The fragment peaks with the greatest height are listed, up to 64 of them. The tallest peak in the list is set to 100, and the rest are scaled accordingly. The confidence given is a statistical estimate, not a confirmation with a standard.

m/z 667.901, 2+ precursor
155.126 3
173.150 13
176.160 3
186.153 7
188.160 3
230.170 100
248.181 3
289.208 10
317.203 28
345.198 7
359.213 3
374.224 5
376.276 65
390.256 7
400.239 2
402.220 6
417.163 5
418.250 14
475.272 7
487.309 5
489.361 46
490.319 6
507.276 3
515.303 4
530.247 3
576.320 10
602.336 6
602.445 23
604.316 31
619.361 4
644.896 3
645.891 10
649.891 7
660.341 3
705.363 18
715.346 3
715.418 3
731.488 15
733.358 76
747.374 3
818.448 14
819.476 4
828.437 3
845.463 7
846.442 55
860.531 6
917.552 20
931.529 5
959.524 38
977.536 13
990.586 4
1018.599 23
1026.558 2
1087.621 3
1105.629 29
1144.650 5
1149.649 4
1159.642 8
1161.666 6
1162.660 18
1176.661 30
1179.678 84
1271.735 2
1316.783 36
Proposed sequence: (tmt)-STGEEILK(tmt)
Conf.: high
Modifications: a TMT 6/10/11-plex tag on the N-terminus and a TMT 6/10/11-plex tag on K8; Matched intensity: 63%; Bond coverage: 7 of 7; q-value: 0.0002; Source protein: Calpastatin (CAST, A0A8C0N720); Stretches of unproven order: none
Identified fragments: 376.276 [y1]; 489.361 [y2]; 602.445 [y3]; 731.488 [y4]; 860.531 [y5]; 917.552 [y6]; 1018.599 [y7]; 317.203 [b1]; 418.250 [b2]; 475.272 [b3]; 604.316 [b4]; 733.358 [b5]; 846.442 [b6]; 959.524 [b7]; 400.239 [b2-H2O]; 715.346 [b5-H2O]; 828.437 [b6-H2O]; 289.208 [a1]; 390.256 [a2]; 576.320 [a4]; 705.363 [a5]; 818.448 [a6]; 931.529 [a7]; 417.163 [int(TGEE)]; 230.170 [cleaved tag]

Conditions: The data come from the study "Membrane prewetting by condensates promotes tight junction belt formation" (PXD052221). The sample under study is from Canis lupus familiaris. Sample conditions: strain: MDCK-II. Proteins were subjected to digestion with trypsin. Data acquired on Orbitrap Fusion Lumos.